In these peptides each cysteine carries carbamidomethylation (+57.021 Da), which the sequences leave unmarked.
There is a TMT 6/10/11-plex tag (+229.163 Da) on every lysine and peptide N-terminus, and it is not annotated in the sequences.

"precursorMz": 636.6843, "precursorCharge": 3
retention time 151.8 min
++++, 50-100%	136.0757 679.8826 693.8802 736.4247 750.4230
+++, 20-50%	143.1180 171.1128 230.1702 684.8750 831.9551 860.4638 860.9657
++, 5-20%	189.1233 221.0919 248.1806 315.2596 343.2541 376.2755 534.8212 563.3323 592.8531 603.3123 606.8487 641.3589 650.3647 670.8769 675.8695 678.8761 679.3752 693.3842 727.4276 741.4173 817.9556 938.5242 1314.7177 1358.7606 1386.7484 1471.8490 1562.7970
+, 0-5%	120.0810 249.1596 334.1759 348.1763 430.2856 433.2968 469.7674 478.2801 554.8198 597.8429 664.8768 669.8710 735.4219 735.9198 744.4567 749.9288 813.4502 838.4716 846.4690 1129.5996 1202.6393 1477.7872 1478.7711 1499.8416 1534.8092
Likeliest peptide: LSSARPGGLGSSSLYGLG [0.99]
Modified residues: only the fixed ones | Chemical formula: C80[13C]4H139N22[15N]O27 | Error: -0.2 ppm | Matched intensity: 65% | Bonds covered: 12 of 17 | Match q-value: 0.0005 | Organism: Homo sapiens | Termini: one end was not made by the enzyme
Peaks accounted for:
mz,ion
136.0757,Y immonium
171.1128,y2-H2O
189.1233,y2
221.0919,internal YG
230.1702,whole tag
315.2596,a1
334.1759,internal LYG
343.2541,b1
430.2856,b2
469.7674,b8-NH3(2+)
478.2801,b8(2+)
534.8212,b9(2+)
554.8198,b10-NH3(2+)
563.3323,b10(2+)
597.8429,b11-H2O(2+)
606.8487,b11(2+)
641.3589,b12-H2O(2+)
650.3647,b12(2+)
684.8750,b13-H2O(2+)
693.8802,b13(2+)
727.4276,b5-NH3
741.4173,b14-H2O(2+)
744.4567,b5
750.4230,b14(2+)
831.9551,b15(2+)
860.4638,b16(2+)
860.9657,b16(2+) M+1
938.5242,b8-NH3
1358.7606,a13
1386.7484,b13
1471.8490,a14
1478.7711,y16
1499.8416,b14

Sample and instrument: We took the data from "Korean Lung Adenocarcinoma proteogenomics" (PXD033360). organism=Homo sapiens. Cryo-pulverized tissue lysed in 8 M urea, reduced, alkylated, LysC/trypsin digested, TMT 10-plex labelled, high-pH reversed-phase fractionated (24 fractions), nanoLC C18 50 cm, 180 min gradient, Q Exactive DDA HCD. Sample details: material: lung tissue; clinical group: never-smoker lung adenocarcinoma without EGFR or ALK alteration; extract: tryptic peptides, high-pH reversed-phase fraction, global proteome; fraction: 12. Proteolysis was carried out with trypsin. Acquired on Q Exactive with HCD.